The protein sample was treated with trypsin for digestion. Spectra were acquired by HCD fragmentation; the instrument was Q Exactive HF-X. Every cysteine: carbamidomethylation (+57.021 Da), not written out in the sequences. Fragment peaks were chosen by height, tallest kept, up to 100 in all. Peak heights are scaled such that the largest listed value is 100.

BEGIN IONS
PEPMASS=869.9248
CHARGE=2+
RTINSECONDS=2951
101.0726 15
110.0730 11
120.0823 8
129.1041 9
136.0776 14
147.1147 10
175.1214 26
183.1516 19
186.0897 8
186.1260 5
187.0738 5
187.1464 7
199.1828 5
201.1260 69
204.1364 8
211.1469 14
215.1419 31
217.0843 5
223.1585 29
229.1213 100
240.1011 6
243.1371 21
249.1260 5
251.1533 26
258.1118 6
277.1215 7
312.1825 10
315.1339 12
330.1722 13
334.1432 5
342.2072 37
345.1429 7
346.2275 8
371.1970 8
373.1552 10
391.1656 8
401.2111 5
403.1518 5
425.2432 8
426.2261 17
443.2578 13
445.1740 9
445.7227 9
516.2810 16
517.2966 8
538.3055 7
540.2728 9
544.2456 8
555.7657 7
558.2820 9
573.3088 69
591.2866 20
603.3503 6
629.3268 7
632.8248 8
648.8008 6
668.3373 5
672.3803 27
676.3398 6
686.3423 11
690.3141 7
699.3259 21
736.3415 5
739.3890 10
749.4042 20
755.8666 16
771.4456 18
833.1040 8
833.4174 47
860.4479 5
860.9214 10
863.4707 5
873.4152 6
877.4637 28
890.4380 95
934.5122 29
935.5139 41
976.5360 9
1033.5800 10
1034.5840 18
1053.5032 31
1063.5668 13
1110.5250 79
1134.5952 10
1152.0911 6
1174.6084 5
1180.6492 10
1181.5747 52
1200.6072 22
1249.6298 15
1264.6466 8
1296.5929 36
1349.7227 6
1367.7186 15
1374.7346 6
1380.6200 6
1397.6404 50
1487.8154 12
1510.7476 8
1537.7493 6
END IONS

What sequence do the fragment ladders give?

The precursor appears at m/z 869.9248 with charge 2+; its neutral mass is 1737.835 Da.

y ladder from the C-terminus, baseline water + proton = 19.018:
y1 175.1214: +156.1036 = R
y2 312.1825: +137.0611 = H
y3 426.2261: +114.0436 = N
y ion 833.4174: +407.1913 = a gap of unknown composition
y ion 890.4380: +57.0206 = G
y ion 1053.5032: +163.0652 = Y
y ion 1110.5250: +57.0218 = G
y ion 1181.5747: +71.0497 = A
y ion 1296.5929: +115.0182 = D
y ion 1397.6404: +101.0475 = T
The whole peptide (MH+) lies 341.20 above the last y ion, matching a gap of unknown composition

The b ladder begins at 1.007 (a proton) and is read from the N-terminus:
b2 229.1213: +228.1140 = perhaps D + L/I, or E + V (order unknown)
b3 342.2072: +113.0859 = L/I
b4 443.2578: +101.0506 = T
b5 558.2820: +115.0242 = D
b6 629.3268: +71.0448 = A
b7 686.3423: +57.0155 = G

What the steps support is <228.1140>LTDAGYG<407.1913>NHR; they leave the rest open. L is written for L/I.

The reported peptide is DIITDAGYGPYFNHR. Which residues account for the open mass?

The gap of 228.1140 is DI, calculated 228.111.
The gap of 407.1913 is PYF, calculated 407.185.
The whole peptide comes to 1737.811 Da, against 1737.835 measured.

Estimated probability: 99%
What each peak is: 110.0730 = imm H; 120.0823 = imm F; 136.0776 = imm Y; 175.1214 = y1; 187.0738 = internal DA; 187.1464 = internal IT-CO; 201.1260 = a2; 215.1419 = internal IT; 217.0843 = internal TD; 229.1213 = b2; 312.1825 = y2; 330.1722 = internal ITD; 342.2072 = b3; 345.1429 = internal TDAG; 401.2111 = internal ITDA; 425.2432 = b4-H2O; 426.2261 = y3; 443.2578 = b4; 445.7227 = y7++; 540.2728 = b5-H2O; 555.7657 = y9++; 558.2820 = b5; 591.2866 = y10++; 629.3268 = b6; 648.8008 = y11++; 668.3373 = b7-H2O; 686.3423 = b7; 690.3141 = y12-H2O++; 699.3259 = y12++; 755.8666 = y13++; 833.4174 = y6; 860.9214 = prec-H2O++; 873.4152 = y7-NH3; 890.4380 = y7; 1053.5032 = y8; 1110.5250 = y9; 1181.5747 = y10; 1296.5929 = y11; 1380.6200 = y12-NH3; 1397.6404 = y12
Probably co-isolated: IEQGEFVYVVGPSGAGK (2+, m/z 868.96): 147.1147 = y1; 204.1364 = y2; 243.1371 = b2; 371.1970 = b3; 516.2810 = y6; 573.3088 = y7; 672.3803 = y8; 771.4456 = y9; 934.5122 = y10; 1033.5800 = y11; 1180.6492 = y12